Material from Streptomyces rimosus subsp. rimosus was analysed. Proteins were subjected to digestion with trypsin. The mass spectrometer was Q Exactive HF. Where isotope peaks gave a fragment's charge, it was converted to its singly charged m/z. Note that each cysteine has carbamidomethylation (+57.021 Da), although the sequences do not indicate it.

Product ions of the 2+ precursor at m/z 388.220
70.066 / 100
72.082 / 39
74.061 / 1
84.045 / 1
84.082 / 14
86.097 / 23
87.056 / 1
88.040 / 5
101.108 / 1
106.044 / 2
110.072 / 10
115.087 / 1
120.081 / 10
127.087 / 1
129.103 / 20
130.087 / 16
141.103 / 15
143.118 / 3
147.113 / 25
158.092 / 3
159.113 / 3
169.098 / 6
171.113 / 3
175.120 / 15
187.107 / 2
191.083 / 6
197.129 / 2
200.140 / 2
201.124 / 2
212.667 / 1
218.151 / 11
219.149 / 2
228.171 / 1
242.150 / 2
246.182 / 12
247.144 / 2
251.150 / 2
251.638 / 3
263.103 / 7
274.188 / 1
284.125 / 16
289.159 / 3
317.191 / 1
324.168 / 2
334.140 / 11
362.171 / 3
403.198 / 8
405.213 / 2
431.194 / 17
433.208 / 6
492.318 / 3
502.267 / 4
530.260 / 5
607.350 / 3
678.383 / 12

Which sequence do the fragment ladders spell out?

The precursor at m/z 388.220 with charge 2+ has a neutral mass of 774.425 Da.

y series, read from the C-terminus, starting from water plus a proton (19.018):
y1 147.113: +128.095 = K
y2 246.182: +99.069 = V
y4 492.318: +246.136 = tentatively F + V, order unknown
y5 607.350: +115.032 = D
y6 678.383: +71.033 = A
From the end of the y ladder to the whole peptide (MH+): 97.05 = P

From a start of one proton (1.007), the b ions read from the N-terminal end:
b2 169.098: +168.091 = tentatively A + P, order unknown
b3 284.125: +115.027 = D
b4 431.194: +147.069 = F
b5 530.260: +99.066 = V
Spacing between the final b ion and MH+ minus water: 227.16 = tentatively K + V, order unknown

The matching sequence is PADFVVK, which has a calculated mass of 774.428 Da.

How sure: 99%
Peak assignments: 70.066 (imm. P); 72.082 (imm. V); 84.082 (imm. K-NH3); 88.040 (imm. D); 101.108 (imm. K); 120.081 (imm. F); 129.103 (y1-H2O); 130.087 (y1-NH3); 141.103 (a2); 147.113 (y1); 169.098 (b2); 219.149 (int. FV-CO); 228.171 (y2-H2O); 246.182 (y2); 247.144 (int. FV); 263.103 (int. DF); 284.125 (b3); 334.140 (int. ADF); 362.171 (int. DFV); 403.198 (a4); 431.194 (b4); 433.208 (int. ADFV); 492.318 (y4); 502.267 (a5); 530.260 (b5); 607.350 (y5); 678.383 (y6)